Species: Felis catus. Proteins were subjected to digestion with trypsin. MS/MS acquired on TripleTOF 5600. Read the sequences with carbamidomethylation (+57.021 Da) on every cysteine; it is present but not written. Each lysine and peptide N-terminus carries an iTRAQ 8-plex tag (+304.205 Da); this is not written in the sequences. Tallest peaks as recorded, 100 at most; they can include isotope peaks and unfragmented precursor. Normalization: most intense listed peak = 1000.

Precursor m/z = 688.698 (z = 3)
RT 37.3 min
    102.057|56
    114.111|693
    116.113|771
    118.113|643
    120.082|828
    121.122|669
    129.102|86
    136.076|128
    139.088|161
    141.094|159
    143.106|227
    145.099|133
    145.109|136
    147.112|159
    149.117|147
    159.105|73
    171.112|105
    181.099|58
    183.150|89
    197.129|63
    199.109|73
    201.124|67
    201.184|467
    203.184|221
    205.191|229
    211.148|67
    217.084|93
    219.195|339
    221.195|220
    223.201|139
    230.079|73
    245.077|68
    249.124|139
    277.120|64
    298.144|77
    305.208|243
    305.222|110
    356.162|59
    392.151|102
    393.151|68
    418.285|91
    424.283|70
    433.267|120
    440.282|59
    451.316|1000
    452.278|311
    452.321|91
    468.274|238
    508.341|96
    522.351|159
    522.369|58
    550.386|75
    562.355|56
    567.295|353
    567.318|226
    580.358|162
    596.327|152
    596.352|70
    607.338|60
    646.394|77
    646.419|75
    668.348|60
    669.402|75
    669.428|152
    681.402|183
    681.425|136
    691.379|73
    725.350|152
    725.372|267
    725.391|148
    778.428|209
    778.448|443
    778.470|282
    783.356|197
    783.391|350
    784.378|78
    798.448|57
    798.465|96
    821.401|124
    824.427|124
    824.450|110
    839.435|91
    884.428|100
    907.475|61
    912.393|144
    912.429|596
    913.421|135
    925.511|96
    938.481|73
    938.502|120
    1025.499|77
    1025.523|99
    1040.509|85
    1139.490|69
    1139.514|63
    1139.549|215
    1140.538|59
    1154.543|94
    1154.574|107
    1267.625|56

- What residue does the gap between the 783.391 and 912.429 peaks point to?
  The interval measures 129.038 and matches glutamate (E), residue mass 129.043.

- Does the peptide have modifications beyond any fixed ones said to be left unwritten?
  Nope.

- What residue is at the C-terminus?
  K = lysine.

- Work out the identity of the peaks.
  451.32 = y1 | 580.36 = y2 | 681.40 = y3 | 778.47 = y4 | 925.51 = y5 | 452.28 = b1 | 567.32 = b2 | 668.35 = b3 | 783.39 = b4 | 912.43 = b5 | 1025.50 = b6 | 1139.55 = b7 | 562.36 = y2-H2O | 424.28 = a1 | 884.43 = a5 | 114.11 = reporter | 116.11 = reporter | 118.11 = reporter | 121.12 = reporter | 452.32 = y1 iso1

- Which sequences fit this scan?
  FDTDELNFPTEK (90%)

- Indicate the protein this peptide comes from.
  Sodium/potassium-transporting ATPase subunit alpha (ATP1A2, A0ABI7WVX8), residues 568 to 579.

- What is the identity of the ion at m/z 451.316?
  The signal at m/z 451.316 corresponds to y1, namely the last residue (K), charge 1+.